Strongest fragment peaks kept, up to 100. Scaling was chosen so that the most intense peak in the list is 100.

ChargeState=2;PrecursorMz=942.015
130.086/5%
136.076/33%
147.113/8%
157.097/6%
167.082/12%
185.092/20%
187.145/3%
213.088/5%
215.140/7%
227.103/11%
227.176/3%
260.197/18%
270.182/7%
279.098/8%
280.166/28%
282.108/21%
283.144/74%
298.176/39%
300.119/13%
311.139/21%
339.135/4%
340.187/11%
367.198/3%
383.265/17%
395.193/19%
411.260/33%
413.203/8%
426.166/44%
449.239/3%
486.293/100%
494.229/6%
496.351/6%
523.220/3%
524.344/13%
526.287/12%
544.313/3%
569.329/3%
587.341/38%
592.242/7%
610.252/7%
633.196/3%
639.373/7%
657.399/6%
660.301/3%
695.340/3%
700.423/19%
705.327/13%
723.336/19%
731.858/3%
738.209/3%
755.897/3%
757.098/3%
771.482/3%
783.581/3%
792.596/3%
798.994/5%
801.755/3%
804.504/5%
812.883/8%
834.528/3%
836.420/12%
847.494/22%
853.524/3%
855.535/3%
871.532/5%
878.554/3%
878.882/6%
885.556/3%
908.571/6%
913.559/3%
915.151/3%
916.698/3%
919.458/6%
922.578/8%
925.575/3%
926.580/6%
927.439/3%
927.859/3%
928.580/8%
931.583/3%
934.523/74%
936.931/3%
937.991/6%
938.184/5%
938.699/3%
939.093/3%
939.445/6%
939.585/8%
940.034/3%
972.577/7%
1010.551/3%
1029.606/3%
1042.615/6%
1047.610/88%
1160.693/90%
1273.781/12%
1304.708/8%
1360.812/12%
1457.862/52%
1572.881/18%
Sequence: FYDPSIIISFLTPELK
Assignment confidence: secure, 99%
Not ruled out: none close
PTMs: none
From protein: Sll1563 protein (sll1563, P74273)
Protein's organism: Synechocystis sp.
Precursor neutral mass: 1882.015 Da
Residues the ladder does not order: F1-Y2, P13-E14
Annotation: y1+ +K 147.11, y2+ +L 260.20, y4+ +PE 486.29, y5+ +T 587.34, y6+ +L 700.42, y7+ +F 847.49, y8+ +S 934.52, y9+ +I 1047.61, y10+ +I 1160.69, y11+ +I 1273.78, y12+ +S 1360.81, y13+ +P 1457.86, y14+ +D 1572.88, b2+ +FY 311.14, b3+ +D 426.17, b4+ +P 523.22, b5+ +S 610.25, b6+ +I 723.34, b7+ +I 836.42, y1-NH3+ 130.09, y5-H2O+ 569.33, y9-H2O+ 1029.61, b5-H2O+ 592.24, b6-H2O+ 705.33, a2+ 283.14, a6+ 695.34, PS-CO internal 157.10, PS-H2O internal 167.08, PS internal 185.09, LT-CO internal 187.15, DP internal 213.09, LT internal 215.14, PE internal 227.10, II internal 227.18, YD internal 279.10, PSI-H2O internal 280.17, DPS-H2O internal 282.11, PSI internal 298.18, DPS internal 300.12, PEL internal 340.19, PSII internal 411.26, DPSI internal 413.20, SFLT internal 449.24, PSIII internal 524.34, immonium Y 136.08

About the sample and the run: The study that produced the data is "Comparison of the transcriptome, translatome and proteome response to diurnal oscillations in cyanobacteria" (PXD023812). The material is from Synechocystis sp. PCC 6803 substr. GT-I. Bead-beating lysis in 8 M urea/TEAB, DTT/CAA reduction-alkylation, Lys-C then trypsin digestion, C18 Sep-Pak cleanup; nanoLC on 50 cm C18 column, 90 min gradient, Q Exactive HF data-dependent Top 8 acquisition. Recorded for this sample: strain: PCC 6803 substrain GT-I; material: cells; medium: BG-11; setting: turbidostat photobioreactor, artificial day-night light regime, 7% CO2. Digestion protease: trypsin. Fragmentation was carried out by HCD, with Q Exactive HF as the instrument.